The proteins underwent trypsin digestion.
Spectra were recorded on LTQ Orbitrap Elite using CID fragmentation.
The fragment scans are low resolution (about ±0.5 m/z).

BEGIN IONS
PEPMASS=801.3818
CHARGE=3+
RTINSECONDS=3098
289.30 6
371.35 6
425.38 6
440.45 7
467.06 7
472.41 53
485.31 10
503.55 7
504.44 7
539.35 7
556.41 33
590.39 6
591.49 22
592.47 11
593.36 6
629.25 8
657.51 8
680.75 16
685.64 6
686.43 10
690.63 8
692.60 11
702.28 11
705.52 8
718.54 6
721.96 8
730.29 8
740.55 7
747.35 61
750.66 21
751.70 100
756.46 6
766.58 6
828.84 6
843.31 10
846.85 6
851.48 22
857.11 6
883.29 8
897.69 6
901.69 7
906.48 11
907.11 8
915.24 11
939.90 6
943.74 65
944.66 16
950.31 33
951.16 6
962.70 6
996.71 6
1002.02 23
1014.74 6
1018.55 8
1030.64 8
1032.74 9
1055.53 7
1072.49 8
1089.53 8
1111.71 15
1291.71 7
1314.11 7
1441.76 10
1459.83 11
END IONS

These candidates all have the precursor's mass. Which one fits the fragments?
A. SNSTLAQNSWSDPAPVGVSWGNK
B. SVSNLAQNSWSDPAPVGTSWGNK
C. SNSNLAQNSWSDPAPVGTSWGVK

The answer is A, SNSTLAQNSWSDPAPVGVSWGNK. Ion matches (b and y): 21 for A, 7 for B and 3 for C.

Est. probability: 0.99
Ion assignments: [(943.74, "y9"), (747.35, "y7"), (472.41, "y9++"), (556.41, "y11++"), (950.31, "b19++"), (591.49, "y5"), (750.66, "y14++"), (944.66, "y9 13C"), (1111.71, "y11"), (592.47, "y5 13C"), (702.28, "b7"), (1459.83, "b14"), (915.24, "y17++"), (485.31, "b5-H2O"), (1441.76, "b14-H2O"), (657.51, "y13++"), (1089.53, "b10"), (690.63, "y6"), (503.55, "b5"), (1291.71, "b12"), (1014.74, "y10"), (897.69, "b18-H2O++"), (996.71, "y10-H2O"), (857.11, "b17++"), (289.30, "b3")]